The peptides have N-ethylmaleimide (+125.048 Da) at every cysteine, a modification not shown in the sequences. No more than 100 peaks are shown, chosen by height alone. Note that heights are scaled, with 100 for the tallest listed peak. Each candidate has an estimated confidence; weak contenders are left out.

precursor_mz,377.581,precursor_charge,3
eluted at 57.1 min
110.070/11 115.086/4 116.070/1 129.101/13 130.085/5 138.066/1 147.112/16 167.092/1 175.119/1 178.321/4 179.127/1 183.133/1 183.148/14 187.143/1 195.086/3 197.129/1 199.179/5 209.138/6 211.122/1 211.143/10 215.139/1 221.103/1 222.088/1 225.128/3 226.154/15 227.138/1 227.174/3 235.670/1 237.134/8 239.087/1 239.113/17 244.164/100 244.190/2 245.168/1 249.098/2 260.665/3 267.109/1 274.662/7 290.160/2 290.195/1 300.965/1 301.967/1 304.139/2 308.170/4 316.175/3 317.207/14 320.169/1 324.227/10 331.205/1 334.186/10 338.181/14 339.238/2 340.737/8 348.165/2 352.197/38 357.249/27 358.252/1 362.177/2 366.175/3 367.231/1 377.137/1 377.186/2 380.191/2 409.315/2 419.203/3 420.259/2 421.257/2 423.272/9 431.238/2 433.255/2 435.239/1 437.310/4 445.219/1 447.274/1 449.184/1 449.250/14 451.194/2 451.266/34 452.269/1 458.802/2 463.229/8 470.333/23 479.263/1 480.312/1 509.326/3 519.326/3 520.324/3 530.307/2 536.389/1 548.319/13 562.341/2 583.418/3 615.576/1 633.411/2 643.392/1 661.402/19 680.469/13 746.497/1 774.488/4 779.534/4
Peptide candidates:
* LTHVPIILPK (99%)
PTMs: none | Molecular formula: C55H95N13O12 | Share of listed intensity explained: 80% | Bonds covered: 9 of 9 | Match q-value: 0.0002 | From protein: FGENESH: predicted gene_8.410 protein (FGENESH: predicted gene_8.410, A0A0K3CG45) | Residues: 184-193 | Protein's organism: Rhodotorula toruloides
Marked peaks: 110.07 [immonium H] | 129.10 [y1-18] | 130.09 [y1-17] | 147.11 [y1] | 179.13 [y3^2+] | 183.15 [int. PI-28] | 187.14 [a2] | 197.13 [b2-18] | 199.18 [int. II-28] | 209.14 [int. HV-28] | 211.14 [int. PI] | 215.14 [b2] | 221.10 [int. TH-18] | 226.15 [y2-18] | 227.14 [y2-17] | 227.17 [int. II] | 235.67 [y4^2+] | 237.13 [int. HV] | 239.11 [int. TH] | 244.16 [y2] | 245.17 [y2 isotope] | 274.66 [b5^2+] | 320.17 [int. THV-18] | 324.23 [int. PII] | 331.21 [b6^2+] | 334.19 [b3-18] | 338.18 [int. THV] | 339.24 [y3-18] | 340.74 [y6^2+] | 352.20 [b3] | 357.25 [y3] | 358.25 [y3 isotope] | 423.27 [a4] | 433.26 [b4-18] | 437.31 [int. PIIL] | 447.27 [int. HVPI] | 451.27 [b4] | 452.27 [b4 isotope] | 458.80 [y8^2+] | 470.33 [y4] | 509.33 [y9^2+] | 520.32 [a5] | 530.31 [b5-18] | 548.32 [b5] | 583.42 [y5] | 633.41 [a6] | 643.39 [b6-18] | 661.40 [b6] | 680.47 [y6] | 774.49 [b7] | 779.53 [y7]

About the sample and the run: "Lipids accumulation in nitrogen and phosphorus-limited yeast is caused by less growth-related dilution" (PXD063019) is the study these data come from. The study covers Yarrowia lipolytica and Rhodotorula toruloides. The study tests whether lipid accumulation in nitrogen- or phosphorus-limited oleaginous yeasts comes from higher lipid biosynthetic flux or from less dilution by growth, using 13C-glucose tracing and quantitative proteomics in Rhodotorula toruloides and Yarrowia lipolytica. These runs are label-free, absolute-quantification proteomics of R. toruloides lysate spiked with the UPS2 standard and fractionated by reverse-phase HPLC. Recorded for this sample: strain: IFO0880; material: cells; method: label-free data-dependent acquisition, Orbitrap Fusion Lumos. Digestion: trypsin. Fragmentation method: HCD.